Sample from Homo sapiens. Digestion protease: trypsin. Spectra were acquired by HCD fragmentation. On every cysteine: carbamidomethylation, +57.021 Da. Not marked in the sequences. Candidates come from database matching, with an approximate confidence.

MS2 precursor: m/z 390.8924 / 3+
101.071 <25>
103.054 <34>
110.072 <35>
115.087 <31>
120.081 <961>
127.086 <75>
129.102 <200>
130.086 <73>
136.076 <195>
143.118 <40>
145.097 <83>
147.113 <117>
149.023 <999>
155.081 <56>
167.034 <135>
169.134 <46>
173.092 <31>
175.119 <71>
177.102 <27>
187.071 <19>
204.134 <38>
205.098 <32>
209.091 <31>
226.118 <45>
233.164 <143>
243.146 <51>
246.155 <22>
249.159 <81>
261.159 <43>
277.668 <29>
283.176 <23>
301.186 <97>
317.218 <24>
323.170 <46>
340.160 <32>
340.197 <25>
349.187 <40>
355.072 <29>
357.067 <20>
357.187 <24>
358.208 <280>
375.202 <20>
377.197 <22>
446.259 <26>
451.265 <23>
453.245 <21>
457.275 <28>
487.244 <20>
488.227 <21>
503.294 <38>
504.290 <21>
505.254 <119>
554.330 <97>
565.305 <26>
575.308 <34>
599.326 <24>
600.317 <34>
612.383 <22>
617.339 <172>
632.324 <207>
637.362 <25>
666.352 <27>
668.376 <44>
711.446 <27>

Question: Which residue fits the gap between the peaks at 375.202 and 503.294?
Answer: Gap 128.092: lysine (K), residue mass 128.095.

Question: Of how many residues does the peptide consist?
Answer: 11 residues long.

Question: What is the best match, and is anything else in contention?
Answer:
#1 FLNKNPVGPGK - 0.99

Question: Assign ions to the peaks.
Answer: [(120.081, "imm(F)"), (127.086, "int GP-CO"), (129.102, "y1-H2O"), (130.086, "y1-NH3"), (147.113, "y1"), (155.081, "int GP"), (204.134, "y2"), (233.164, "a2"), (243.146, "b2-H2O"), (261.159, "b2"), (277.668, "y6++"), (283.176, "y3-H2O"), (301.186, "y3"), (340.197, "y4-H2O"), (349.187, "b6-NH3++"), (357.187, "int NKN"), (358.208, "y4"), (375.202, "b3"), (457.275, "y5"), (503.294, "b4"), (554.330, "y6"), (599.326, "b5-H2O"), (600.317, "b5-NH3"), (617.339, "b5"), (668.376, "y7")]